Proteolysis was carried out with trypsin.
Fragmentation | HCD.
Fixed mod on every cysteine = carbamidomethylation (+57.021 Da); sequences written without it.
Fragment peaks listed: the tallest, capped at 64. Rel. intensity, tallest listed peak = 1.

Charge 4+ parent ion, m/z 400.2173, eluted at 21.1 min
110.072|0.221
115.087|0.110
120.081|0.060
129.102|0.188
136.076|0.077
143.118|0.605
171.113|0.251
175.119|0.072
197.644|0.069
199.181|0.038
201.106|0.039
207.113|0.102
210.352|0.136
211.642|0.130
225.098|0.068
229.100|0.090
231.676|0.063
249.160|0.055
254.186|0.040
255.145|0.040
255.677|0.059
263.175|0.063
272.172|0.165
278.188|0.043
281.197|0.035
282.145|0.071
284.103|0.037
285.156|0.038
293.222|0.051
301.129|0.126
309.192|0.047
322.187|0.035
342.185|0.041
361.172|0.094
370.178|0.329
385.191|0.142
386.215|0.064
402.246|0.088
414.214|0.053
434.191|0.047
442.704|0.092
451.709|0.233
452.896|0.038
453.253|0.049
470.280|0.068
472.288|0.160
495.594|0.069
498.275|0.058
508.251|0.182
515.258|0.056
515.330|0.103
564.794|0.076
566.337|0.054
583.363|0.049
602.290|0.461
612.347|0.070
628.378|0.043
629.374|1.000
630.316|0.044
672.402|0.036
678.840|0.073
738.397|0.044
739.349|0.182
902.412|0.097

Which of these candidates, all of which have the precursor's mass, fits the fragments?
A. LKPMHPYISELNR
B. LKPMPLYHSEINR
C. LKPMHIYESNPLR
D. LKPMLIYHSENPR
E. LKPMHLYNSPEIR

Answer: D (LKPMLIYHSENPR). b and y ions that find a matching peak: 8 for A, 8 for B, 7 for C, 17 for D and 7 for E.

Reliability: 90%
Ions assigned: 110.072: immonium H; 136.076: immonium Y; 175.119: y1; 255.145: y2-NH3; 272.172: y2; 342.185: PML internal; 361.172: y6-H2O++; 370.178: y6++; 386.215: y3; 414.214: IYH internal; 442.704: y7-H2O++; 451.709: y7++; 452.896: y11+++; 453.253: b4-NH3; 470.280: b4; 495.594: y12+++; 508.251: y8++; 515.258: y4; 564.794: y9++; 566.337: b5-NH3; 583.363: b5; 602.290: y5; 630.316: y10++; 678.840: y11++; 739.349: y6; 902.412: y7